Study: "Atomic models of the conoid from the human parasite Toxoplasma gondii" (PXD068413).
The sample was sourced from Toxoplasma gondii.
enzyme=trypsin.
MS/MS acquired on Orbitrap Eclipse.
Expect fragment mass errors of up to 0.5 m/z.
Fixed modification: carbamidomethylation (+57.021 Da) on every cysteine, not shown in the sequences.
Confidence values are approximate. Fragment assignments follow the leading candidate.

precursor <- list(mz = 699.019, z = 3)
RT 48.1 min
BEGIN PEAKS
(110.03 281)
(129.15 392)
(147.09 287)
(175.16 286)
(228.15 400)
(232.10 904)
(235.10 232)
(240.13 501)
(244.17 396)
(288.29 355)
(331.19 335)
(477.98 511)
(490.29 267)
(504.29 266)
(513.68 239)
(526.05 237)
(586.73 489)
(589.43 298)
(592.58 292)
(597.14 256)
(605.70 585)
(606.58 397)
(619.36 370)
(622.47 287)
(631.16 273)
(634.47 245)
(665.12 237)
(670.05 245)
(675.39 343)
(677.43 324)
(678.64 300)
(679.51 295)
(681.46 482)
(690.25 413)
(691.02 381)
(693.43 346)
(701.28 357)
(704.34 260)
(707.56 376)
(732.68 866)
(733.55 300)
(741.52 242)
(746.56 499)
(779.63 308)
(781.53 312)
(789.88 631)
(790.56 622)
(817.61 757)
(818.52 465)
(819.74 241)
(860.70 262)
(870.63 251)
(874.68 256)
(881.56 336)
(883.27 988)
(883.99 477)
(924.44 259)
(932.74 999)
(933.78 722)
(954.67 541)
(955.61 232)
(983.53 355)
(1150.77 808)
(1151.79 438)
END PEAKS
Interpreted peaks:
y16++	932.74
y15++	883.27
b2	232.10
y13++	732.68
y10	1150.77
y7	817.61
y8	954.67
y6	746.56
y7 isotope	818.52
y10 isotope	1151.79
y2	288.29
precursor-H2O+++	693.43
b12++	675.39
b3	331.19
y15+++	589.43
y16+++	622.47
y1	175.16
b11-H2O++ or y11-H2O++	631.16
y12++	704.34
y8 isotope	955.61
Rank 1: ACVWDGKQPVHAEVTELR (confidence 99%)
Elemental formula: C91H143N27O28S
Monoisotopic mass: 2094.0317 Da
Matched intensity: 40%
Protein match: Sporozoite protein with an altered thrombospondin repeat SPATR (TGME49_293900, A0A125YR89)
Location: 510-527
Protein's organism: Toxoplasma gondii